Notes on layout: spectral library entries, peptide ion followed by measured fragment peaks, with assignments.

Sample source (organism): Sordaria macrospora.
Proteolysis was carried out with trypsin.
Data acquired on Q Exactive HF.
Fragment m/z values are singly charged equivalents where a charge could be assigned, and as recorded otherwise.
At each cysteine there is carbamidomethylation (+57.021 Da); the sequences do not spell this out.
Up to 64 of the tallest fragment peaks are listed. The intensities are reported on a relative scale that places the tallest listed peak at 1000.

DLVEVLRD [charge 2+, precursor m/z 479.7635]
<70.07, 178>
<72.08, 282> imm V
<74.06, 29>
<84.05, 38> imm E-H2O
<84.08, 86>
<86.10, 651> imm L/I
<88.04, 38> a1
<101.07, 45>
<102.06, 48> imm E
<104.05, 84>
<110.07, 70>
<120.08, 646>
<129.10, 112>
<130.09, 52>
<136.08, 156>
<141.07, 23>
<141.10, 34>
<143.12, 33>
<147.11, 85>
<157.13, 38>
<159.09, 67>
<169.13, 38>
<175.12, 94>
<177.10, 34>
<183.11, 69>
<185.17, 38>
<186.09, 26>
<187.14, 54>
<189.07, 22>
<197.13, 43>
<199.18, 69>
<201.12, 1000> a2
<203.10, 116>
<204.14, 26>
<205.10, 31>
<215.14, 33>
<223.16, 38>
<227.18, 34>
<229.12, 558> b2
<244.17, 81>
<248.16, 56>
<249.16, 74>
<251.15, 68>
<253.17, 34>
<273.12, 37> y2-NH3
<290.15, 46> y2
<298.14, 29>
<328.19, 64> b3
<362.18, 86>
<380.19, 47>
<386.21, 36> y3-NH3
<403.23, 95> y3
<434.24, 31>
<490.26, 24>
<498.31, 30> internal-EVLR
<502.30, 267> y4
<516.32, 29>
<597.37, 25>
<613.33, 61> y5-H2O
<631.34, 524> y5
<682.35, 45>
<730.41, 361> y6
<845.43, 27>
<894.52, 45>
Probability: 99%

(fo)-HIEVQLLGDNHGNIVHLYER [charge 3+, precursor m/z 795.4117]
<166.06, 689> b1
<175.12, 219> y1
<229.12, 185> internal-EV
<235.12, 125>
<251.15, 197> a2
<279.15, 378> b2
<285.16, 196> internal-GNI
<310.16, 803>
<408.19, 633> b3
<410.22, 282>
<456.30, 126>
<467.23, 165> y3
<486.22, 113>
<507.26, 298> b4
<580.31, 172> y4
<585.34, 83>
<615.26, 143>
<635.31, 312> b5
<646.39, 96>
<664.31, 89>
<701.36, 96>
<717.37, 367> y5
<721.34, 198>
<745.47, 160>
<748.40, 191> b6
<759.37, 91>
<816.44, 304> y6
<819.41, 114>
<901.55, 457>
<917.49, 129>
<929.51, 200> y7
<949.50, 105>
<950.48, 95>
<964.42, 206>
<989.51, 109>
<1016.58, 628>
<1042.61, 85>
<1043.58, 198> y8
<1095.46, 165>
<1100.58, 539> y9
<1141.65, 102>
<1153.63, 108>
<1153.64, 266>
<1163.62, 100>
<1232.51, 140>
<1237.65, 729> y10
<1250.69, 1000>
<1262.56, 236>
<1304.71, 207>
<1322.72, 105>
<1334.66, 83> y11-NH3
<1352.68, 315>
<1408.76, 238>
<1521.84, 195>
<1524.72, 393>
<1751.92, 107>
<1785.73, 265>
<1843.91, 118>
<1860.93, 313> y16-NH3
<1878.97, 128>
<1882.01, 119>
<2089.05, 175> y18-NH3
<2100.88, 245>
<2107.06, 194>
Probability: 90%